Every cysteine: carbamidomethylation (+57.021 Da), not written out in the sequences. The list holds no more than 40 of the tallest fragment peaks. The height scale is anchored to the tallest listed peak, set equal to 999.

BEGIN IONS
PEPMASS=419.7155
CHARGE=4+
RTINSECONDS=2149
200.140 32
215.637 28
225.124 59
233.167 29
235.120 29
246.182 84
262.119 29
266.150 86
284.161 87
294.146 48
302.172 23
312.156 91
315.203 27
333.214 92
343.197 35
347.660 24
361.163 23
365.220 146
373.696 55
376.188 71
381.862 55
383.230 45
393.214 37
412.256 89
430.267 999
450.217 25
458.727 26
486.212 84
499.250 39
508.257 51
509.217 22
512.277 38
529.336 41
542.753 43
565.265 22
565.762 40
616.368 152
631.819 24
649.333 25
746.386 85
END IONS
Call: NLWHEHLPHYTTK
ID confidence: fairly high, 85%
Modified residues: none
Calculated monoisotopic mass: 1674.8267 Da
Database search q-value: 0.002
Precursor neutral mass: 1674.833 Da
Specificity: one end was not made by the enzyme
Residues whose order the peaks leave open: N1-W3, H4-L7, Y10-K13
Annotated peaks: a2 = 200.140, y6 2+ = 373.696, y4 = 512.277, y10 2+ = 631.819, y5 = 649.333, y6 = 746.386

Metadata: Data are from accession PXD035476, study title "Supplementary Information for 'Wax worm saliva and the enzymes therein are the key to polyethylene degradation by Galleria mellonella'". Biological source: Galleria mellonella. Sample conditions: material: saliva; time: larva; medium: beeswax. Proteins were proteolysed with trypsin. Source instrument: Q Exactive HF.